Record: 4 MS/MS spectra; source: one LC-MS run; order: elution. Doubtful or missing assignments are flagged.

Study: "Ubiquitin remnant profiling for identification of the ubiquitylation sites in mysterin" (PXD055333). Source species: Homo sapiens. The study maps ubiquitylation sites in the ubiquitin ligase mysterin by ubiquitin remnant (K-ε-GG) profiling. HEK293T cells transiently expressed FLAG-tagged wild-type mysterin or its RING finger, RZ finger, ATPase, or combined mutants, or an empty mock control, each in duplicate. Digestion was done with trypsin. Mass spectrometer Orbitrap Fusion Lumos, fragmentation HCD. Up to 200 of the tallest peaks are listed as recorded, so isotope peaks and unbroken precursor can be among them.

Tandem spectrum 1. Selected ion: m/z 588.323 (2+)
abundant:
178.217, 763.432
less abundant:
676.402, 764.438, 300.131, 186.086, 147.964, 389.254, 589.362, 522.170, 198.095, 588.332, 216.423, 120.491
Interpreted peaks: 763.432 -> y6 | 676.402 -> y5 | 764.438 -> y6 M+1 | 300.131 -> b3 | 186.086 -> b2 | 389.254 -> y2
Proposed sequence: ANNLSSLSK[GG]K [0.85]; ANNLSSLSKK[GG] [0.15]
Too few site-determining ions to place the modification firmly.

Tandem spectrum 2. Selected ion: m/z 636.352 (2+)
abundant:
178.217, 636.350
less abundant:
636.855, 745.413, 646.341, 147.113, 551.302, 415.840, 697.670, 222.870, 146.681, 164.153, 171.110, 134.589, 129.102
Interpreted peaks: 636.350 -> precursor^2 | 636.855 -> precursor^2 M+1 | 745.413 -> y6 | 646.341 -> y5 | 147.113 -> y1 | 551.302 -> y8^2 | 171.110 -> b2 | 129.102 -> y1-H2O
Proposed sequence: LGNK[GG]VQELEK [0.90]

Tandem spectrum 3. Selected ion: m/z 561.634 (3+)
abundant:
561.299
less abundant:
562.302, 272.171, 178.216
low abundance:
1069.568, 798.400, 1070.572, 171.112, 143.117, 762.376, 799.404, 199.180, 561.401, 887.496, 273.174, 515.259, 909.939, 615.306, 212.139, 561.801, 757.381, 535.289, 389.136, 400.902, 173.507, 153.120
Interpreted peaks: 272.171 -> y2 | 1069.568 -> y9 | 1070.572 -> y9 M+1 | 171.112 -> b2 | 143.117 -> a2 | 762.376 -> y6 | 273.174 -> y2 M+1 | 615.306 -> y5 | 535.289 -> y9^2
Proposed sequence: VAGSGK[GG]PPIFEVDPR [0.90]

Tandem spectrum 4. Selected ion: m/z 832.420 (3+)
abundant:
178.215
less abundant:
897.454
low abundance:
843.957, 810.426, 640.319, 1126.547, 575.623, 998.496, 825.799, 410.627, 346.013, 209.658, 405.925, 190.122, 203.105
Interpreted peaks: 897.454 -> y8 | 810.426 -> y7 | 640.319 -> y5 | 1126.547 -> y10 | 998.496 -> y9
Proposed sequence: DK[GG]VLTAEELNAAQTSVAYGC[Carbamidomethyl]IK [0.60]; something unlisted [0.40]